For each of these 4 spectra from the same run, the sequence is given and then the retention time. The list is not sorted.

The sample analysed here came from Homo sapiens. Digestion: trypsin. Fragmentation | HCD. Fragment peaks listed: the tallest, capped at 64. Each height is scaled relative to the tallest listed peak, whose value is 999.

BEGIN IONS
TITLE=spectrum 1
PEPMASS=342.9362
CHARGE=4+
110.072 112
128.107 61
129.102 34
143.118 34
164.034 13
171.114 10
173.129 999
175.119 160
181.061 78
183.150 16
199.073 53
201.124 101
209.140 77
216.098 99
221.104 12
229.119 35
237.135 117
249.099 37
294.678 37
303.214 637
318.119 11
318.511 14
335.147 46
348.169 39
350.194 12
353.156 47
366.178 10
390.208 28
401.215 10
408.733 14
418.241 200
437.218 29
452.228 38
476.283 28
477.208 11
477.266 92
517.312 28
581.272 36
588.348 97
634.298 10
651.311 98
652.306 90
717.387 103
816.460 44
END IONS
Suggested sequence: SLSQHVEAVDKR - high
Ions assigned:
  110.072 immonium H
  143.118 int. AV-CO
  171.114 int. AV
  173.129 a2
  175.119 y1
  201.124 b2
  209.140 int. HV-CO
  216.098 int. SQ
  229.119 int. VE
  237.135 int. HV
  294.678 y5^2+
  303.214 y2
  318.511 y8^3+
  335.147 int. SQH-H2O
  348.169 int. HVE-H2O
  350.194 y6-H2O^2+
  353.156 int. SQH
  366.178 int. HVE
  390.208 y10^3+
  401.215 y3-NH3
  408.733 y7^2+
  418.241 y3
  437.218 int. HVEA
  452.228 int. SQHV
  477.266 y8^2+
  517.312 y4
  588.348 y5
  717.387 y6
  816.460 y7
Elution time: 22.2 minutes

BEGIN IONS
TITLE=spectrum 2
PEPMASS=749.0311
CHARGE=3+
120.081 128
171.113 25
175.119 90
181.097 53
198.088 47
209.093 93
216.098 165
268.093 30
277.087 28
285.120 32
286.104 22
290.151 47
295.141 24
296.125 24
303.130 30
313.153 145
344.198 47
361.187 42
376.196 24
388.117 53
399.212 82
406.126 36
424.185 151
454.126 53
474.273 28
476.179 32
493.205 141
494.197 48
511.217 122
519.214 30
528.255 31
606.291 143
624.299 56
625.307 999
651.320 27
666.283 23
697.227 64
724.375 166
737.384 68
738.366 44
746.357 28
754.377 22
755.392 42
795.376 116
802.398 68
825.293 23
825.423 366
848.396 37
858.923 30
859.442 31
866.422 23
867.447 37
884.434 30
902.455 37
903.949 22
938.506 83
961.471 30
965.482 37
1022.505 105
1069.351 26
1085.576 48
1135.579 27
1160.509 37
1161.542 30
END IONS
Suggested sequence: EPSQSLLEEM[Oxidation]FLTVPESHR - high
Ions assigned:
  120.081 immonium F
  175.119 y1
  198.088 int. SQ-H2O
  209.093 b2-H2O
  216.098 int. SQ
  277.087 int. EM[Oxidation]
  285.120 int. SQS-H2O
  296.125 b3-H2O
  303.130 int. SQS
  313.153 y5^2+
  388.117 int. EEM[Oxidation]-H2O
  399.212 y3
  406.126 int. EEM[Oxidation]
  424.185 b4-H2O
  511.217 b5-H2O
  519.214 int. LEEM[Oxidation]
  528.255 y4
  624.299 b6-H2O
  625.307 y5
  724.375 y6
  737.384 b7-H2O
  738.366 b7-NH3
  755.392 b7
  802.398 y13^2+
  825.423 y7
  858.923 y14^2+
  866.422 b8-H2O
  884.434 b8
  902.455 y15^2+
  938.506 y8
  1085.576 y9
  1160.509 b10
Elution time: 47.6 minutes

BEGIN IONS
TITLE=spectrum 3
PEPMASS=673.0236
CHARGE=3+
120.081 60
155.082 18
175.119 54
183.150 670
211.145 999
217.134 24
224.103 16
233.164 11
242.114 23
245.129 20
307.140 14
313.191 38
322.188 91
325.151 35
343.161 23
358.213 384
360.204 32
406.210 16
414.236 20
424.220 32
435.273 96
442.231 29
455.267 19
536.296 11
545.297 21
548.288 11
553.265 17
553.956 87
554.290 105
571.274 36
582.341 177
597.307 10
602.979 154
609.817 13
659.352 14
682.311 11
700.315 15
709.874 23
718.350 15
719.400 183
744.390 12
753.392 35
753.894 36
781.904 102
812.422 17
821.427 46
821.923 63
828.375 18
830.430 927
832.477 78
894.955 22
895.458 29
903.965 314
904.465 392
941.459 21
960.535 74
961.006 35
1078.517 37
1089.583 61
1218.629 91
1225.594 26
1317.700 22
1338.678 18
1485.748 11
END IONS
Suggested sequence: PLFPGSTVEEQLHFIFR - high
Ions assigned:
  120.081 immonium F
  155.082 int. PG
  175.119 y1
  183.150 a2
  211.145 b2
  217.134 int. FP-CO
  224.103 int. PGS-H2O
  242.114 int. PGS
  245.129 int. FP
  322.188 y2
  343.161 int. PGST
  358.213 b3
  360.204 y5^2+
  435.273 y3
  442.231 int. PGSTV
  455.267 b4
  536.296 y8-H2O^2+
  545.297 y8^2+
  553.956 y14^3+
  554.290 y14^3+ 13C
  571.274 int. PGSTVE
  582.341 y4
  602.979 y15^3+
  609.817 y9^2+
  659.352 y10^2+
  709.874 y11^2+
  719.400 y5
  744.390 y12-H2O^2+
  753.392 y12^2+
  753.894 y12^2+ 13C
  781.904 y13^2+
  821.427 y14-H2O^2+
  821.923 y14-NH3^2+
  830.430 y14^2+
  832.477 y6
  894.955 y15-H2O^2+
  895.458 y15-NH3^2+
  903.965 y15^2+
  904.465 y15^2+ 13C
  960.535 y7
  1089.583 y8
  1218.629 y9
  1317.700 y10
Elution time: 60.3 minutes

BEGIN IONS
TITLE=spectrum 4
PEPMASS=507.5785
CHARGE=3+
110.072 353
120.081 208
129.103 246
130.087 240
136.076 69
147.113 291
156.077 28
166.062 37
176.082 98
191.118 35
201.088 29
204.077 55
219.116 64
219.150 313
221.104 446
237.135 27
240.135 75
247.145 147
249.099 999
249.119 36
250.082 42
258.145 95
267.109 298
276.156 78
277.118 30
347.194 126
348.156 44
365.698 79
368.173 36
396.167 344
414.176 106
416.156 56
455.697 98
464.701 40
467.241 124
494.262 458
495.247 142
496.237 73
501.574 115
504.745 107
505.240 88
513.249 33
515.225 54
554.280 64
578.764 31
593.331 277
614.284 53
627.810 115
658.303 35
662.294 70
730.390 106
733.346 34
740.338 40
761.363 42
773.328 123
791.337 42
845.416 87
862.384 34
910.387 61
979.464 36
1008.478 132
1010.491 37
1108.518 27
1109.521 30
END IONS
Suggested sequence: Q[Deamidated]HFVYDHVFAEK - high
Ions assigned:
  110.072 immonium H
  120.081 immonium F
  129.103 y1-H2O
  130.087 y1-NH3
  136.076 immonium Y
  147.113 y1
  201.088 int. AE
  219.150 int. FV-CO
  237.135 int. HV
  247.145 int. FV
  249.099 b2-H2O
  250.082 b2-NH3
  258.145 y2-H2O
  267.109 b2
  276.156 y2
  347.194 y3
  348.156 int. FAE
  365.698 y6^2+
  414.176 b3
  416.156 int. YDH
  455.697 b7-H2O^2+
  464.701 b7^2+
  494.262 y4
  501.574 parent-H2O^3+
  504.745 y8^2+
  513.249 b4
  515.225 int. VYDH
  554.280 y9^2+
  578.764 b9-H2O^2+
  593.331 y5
  614.284 b10-H2O^2+
  627.810 y10^2+
  658.303 b5-H2O
  730.390 y6
  773.328 b6-H2O
  791.337 b6
  845.416 y7
  910.387 b7-H2O
  1008.478 y8
Elution time: 36.0 minutes